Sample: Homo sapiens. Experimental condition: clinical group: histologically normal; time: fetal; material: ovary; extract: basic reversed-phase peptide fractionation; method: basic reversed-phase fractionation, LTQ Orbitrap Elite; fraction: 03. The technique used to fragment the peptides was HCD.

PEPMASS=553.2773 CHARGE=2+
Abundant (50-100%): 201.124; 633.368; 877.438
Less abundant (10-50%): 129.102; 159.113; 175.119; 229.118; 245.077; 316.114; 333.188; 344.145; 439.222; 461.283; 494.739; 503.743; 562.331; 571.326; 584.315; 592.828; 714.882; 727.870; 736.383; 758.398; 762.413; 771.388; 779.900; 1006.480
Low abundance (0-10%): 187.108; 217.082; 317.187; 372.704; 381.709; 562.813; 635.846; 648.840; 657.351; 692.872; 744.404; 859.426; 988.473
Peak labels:
m/z 175.12: y1
m/z 333.19: y3
m/z 461.28: y4
m/z 562.33: y5
m/z 633.37: y6
m/z 317.19: y6++
m/z 762.41: y7
m/z 381.71: y7++
m/z 877.44: y8
m/z 439.22: y8++
m/z 1006.48: y9
m/z 503.74: y9++
m/z 229.12: b2
m/z 344.15: b3
m/z 744.40: y7-H2O
m/z 372.70: y7-H2O++
m/z 859.43: y8-H2O
m/z 988.47: y9-H2O
m/z 494.74: y9-H2O++
m/z 201.12: a2
m/z 217.08: int(ED-CO)
m/z 245.08: int(ED)
m/z 316.11: int(DEA)
Potential peptides:
- VEDEATKGTR, 0.99
Formula: C44H76N14O19
Theoretical neutral mass: 1104.5411 Da
Precursor mass error: -1.0 ppm
Intensity explained: 75%
Organism: Homo sapiens